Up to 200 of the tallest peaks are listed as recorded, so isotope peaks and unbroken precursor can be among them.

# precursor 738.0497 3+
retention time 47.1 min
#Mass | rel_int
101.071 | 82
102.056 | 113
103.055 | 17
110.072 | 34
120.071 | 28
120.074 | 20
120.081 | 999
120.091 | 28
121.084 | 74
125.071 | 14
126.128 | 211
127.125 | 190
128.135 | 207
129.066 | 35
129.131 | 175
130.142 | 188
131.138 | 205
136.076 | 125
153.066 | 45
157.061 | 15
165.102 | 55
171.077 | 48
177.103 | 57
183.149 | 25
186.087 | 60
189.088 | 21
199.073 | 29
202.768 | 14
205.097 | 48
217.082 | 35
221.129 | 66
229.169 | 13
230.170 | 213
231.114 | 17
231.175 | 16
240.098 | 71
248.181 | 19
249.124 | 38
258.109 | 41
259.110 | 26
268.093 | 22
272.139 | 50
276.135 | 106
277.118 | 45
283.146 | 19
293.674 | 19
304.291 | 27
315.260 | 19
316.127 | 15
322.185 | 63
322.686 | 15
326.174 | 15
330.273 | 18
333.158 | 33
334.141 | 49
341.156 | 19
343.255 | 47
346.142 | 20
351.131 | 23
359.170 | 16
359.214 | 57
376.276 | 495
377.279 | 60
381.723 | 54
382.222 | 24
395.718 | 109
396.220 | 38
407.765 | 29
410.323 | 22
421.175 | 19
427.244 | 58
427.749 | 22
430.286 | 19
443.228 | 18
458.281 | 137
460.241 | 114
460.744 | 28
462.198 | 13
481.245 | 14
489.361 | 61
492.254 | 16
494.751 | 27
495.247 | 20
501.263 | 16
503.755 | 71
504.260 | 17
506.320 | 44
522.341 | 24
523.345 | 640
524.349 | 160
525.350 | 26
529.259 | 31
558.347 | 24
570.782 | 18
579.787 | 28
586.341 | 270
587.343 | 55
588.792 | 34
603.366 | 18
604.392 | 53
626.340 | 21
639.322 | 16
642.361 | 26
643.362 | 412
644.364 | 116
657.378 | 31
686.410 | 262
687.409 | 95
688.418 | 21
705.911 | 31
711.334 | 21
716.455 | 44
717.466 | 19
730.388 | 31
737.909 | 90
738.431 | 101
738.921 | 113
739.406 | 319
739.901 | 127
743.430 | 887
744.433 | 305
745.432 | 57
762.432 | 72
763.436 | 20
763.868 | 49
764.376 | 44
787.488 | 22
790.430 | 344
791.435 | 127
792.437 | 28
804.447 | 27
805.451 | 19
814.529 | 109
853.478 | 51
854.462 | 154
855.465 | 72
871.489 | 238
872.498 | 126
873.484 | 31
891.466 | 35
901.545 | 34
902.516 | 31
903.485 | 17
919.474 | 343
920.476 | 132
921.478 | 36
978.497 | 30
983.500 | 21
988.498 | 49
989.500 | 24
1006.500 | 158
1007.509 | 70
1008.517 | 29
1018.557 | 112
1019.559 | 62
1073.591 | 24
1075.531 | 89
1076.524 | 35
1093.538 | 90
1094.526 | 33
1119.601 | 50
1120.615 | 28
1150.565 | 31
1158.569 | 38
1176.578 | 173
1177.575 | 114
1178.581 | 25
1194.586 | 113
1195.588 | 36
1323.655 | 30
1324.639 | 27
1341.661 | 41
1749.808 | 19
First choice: (tmt)-EVQGFESSTFQGYFK(tmt), probability 0.99
Modifications: a TMT 6/10/11-plex tag on the N-terminus and a TMT 6/10/11-plex tag on K15
Calculated mass: 2211.1254 Da
Mass error: +0.9 ppm
Explained intensity: 75%
Protein match: Gelsolin (Gsn, Q68FP1)
Organism: Rattus norvegicus
Observed mass: 2211.127 Da
Assigned peaks:
  101.071 immonium Q
  102.056 immonium E
  120.081 immonium F
  121.084 immonium F M+1
  126.128 reporter ion
  127.125 reporter ion
  128.135 reporter ion
  129.131 reporter ion
  130.142 reporter ion
  131.138 reporter ion
  136.076 immonium Y
  171.077 internal-ST-H2O
  177.103 internal-GF-CO
  186.087 internal-QG
  189.088 internal-ST
  199.073 internal-ES-H2O
  205.097 internal-GF
  217.082 internal-ES
  221.129 internal-TF-CO
  230.170 intact tag
  231.114 internal-TF-H2O
  231.175 intact tag M+1
  249.124 internal-TF
  259.110 internal-FE-H2O
  276.135 internal-FQ
  277.118 internal-FE
  316.127 internal-GFE-H2O
  333.158 internal-QGF
  334.141 internal-GFE
  359.214 b1
  376.276 y1
  377.279 y1 M+1
  421.175 internal-GFES
  430.286 a2
  458.281 b2
  462.198 internal-QGFE
  506.320 y2-NH3
  523.345 y2
  524.349 y2 M+1
  525.350 y2 M+2
  558.347 a3
  586.341 b3
  587.343 b3 M+1
  626.340 b4-NH3
  643.362 b4
  644.364 b4 M+1
  686.410 y3
  687.409 y3 M+1
  688.418 y3 M+2
  743.430 y4
  744.433 y4 M+1
  745.432 y4 M+2
  762.432 a5
  763.436 a5 M+1
  790.430 b5
  791.435 b5 M+1
  792.437 b5 M+2
  854.462 y5-NH3
  855.465 y5-NH3 M+1
  871.489 y5
  872.498 y5 M+1
  919.474 b6
  920.476 b6 M+1
  921.478 b6 M+2
  988.498 b7-H2O
  989.500 b7-H2O M+1
  1006.500 b7
  1007.509 b7 M+1
  1008.517 b7 M+2
  1018.557 y6
  1019.559 y6 M+1
  1075.531 b8-H2O
  1093.538 b8
  1119.601 y7
  1176.578 b9-H2O
  1177.575 b9-H2O M+1
  1178.581 b9-H2O M+2
  1194.586 b9
  1195.588 b9 M+1
  1323.655 b10-H2O
  1324.639 b10-NH3
  1341.661 b10

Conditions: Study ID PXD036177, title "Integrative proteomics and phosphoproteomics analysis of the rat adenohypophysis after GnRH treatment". Taxonomy: Rattus norvegicus. The sample: material: adenohypophysis; multiplexed conditions: negative control and GnRH (gonadorelin) treated. Cleavage enzyme: trypsin. MS/MS on Q Exactive HF, fragmentation by HCD.